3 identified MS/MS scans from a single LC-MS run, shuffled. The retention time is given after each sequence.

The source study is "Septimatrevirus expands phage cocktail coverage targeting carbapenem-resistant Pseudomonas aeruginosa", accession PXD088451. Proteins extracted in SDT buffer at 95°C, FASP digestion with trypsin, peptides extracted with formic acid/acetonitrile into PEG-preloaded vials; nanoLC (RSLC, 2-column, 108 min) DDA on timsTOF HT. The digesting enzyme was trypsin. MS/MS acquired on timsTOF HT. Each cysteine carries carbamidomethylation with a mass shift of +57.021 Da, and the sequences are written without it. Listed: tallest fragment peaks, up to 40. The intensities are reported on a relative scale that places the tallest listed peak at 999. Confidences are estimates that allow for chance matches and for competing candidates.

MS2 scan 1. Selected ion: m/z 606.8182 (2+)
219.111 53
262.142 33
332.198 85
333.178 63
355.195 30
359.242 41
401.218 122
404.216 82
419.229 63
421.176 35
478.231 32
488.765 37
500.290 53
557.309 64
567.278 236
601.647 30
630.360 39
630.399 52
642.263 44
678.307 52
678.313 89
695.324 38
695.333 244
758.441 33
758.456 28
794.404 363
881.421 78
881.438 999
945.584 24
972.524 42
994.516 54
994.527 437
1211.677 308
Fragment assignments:
262.14 y2
333.18 y3
404.22 y4
567.28 y5
695.33 y6
794.40 y7
881.44 y8
994.52 y9
219.11 b2
332.20 b3
419.23 b4
678.31 y6-NH3
488.77 y9-H2O^2
401.22 b4-H2O
500.29 b5-H2O
478.23 internal-SVQY
Assignment: AFISVQYAADK
P(correct): 99%
Eluted at 56.1 min

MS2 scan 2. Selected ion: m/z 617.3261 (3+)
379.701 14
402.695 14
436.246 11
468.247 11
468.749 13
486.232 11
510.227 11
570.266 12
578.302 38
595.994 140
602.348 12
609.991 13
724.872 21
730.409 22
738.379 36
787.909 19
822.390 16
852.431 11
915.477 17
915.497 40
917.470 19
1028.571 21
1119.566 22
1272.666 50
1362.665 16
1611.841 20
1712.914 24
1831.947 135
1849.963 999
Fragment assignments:
602.35 y6
730.41 y7
915.50 y9
1028.57 y10
1272.67 y12
1611.84 y15
1712.91 y16
578.30 b5
822.39 b7
468.25 b8^2
1362.67 b13
738.38 b14^2
787.91 b15^2
852.43 b16^2
402.70 b7-H2O^2
917.47 b8-H2O
595.99 precursor-CH4SO^3
1849.96 precursor
468.75 b8^2 M+1
Assignment: HTKPNPM[Oxidation]LGQQGGIVEK
P(correct): 99%
Eluted at 35.1 min

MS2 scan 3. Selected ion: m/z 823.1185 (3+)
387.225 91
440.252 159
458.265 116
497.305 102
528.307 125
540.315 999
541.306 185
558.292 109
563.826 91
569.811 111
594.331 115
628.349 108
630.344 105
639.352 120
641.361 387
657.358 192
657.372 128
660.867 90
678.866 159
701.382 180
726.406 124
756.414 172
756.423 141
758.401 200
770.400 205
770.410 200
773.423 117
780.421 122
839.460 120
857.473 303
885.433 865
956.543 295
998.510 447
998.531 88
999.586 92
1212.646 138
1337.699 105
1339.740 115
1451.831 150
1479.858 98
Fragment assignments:
540.32 y6
641.36 y7
770.40 y8
885.43 y9
998.51 y10
1212.65 y12
756.41 y24^3
387.23 b4
458.27 b5
630.34 b7
701.38 b8
758.40 b9
857.47 b10
956.54 b11
440.25 b5-H2O
541.31 b6-H2O
839.46 b10-H2O
1451.83 b16-H2O
Assignment: TVVSATAAGVVVAETLIDETPPAGAK
P(correct): 99%
Eluted at 95.3 min